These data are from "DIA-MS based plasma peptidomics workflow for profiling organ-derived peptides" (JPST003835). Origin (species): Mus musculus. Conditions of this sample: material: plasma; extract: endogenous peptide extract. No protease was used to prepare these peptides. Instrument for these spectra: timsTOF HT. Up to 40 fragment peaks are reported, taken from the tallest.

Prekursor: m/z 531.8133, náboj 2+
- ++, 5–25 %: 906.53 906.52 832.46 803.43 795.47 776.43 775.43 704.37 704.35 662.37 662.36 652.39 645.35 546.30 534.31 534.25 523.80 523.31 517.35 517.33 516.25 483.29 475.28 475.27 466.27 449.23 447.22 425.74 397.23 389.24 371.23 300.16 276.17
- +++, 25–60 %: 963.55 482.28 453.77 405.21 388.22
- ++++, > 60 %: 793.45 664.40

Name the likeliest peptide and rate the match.
* VGIEFKEKL, 99%

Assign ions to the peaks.
int. FK at 276.17 | y3-H2O at 371.23 | y6-H2O++ at 388.22 | y3 at 389.24 | y6++ at 397.23 | int. EFK at 405.21 | y7++ at 453.77 | b8++ at 466.27 | y8++ at 482.28 | y4 at 517.33 | b5 at 546.30 | y5 at 664.40 | y6-H2O at 775.43 | y6-NH3 at 776.43 | y6 at 793.45 | b7 at 803.43 | y7 at 906.53 | y8 at 963.55

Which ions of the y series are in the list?
y3, y4, y5, y6, y7 and y8.

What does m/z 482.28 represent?
The ion at m/z 482.28 is y8++, corresponding to the last 8 residues (GIEFKEKL), charge 2+.

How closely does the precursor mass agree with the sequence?
The calculated m/z is 531.8133, so the error is 0.0 ppm.

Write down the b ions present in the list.
b5, b7 and b8.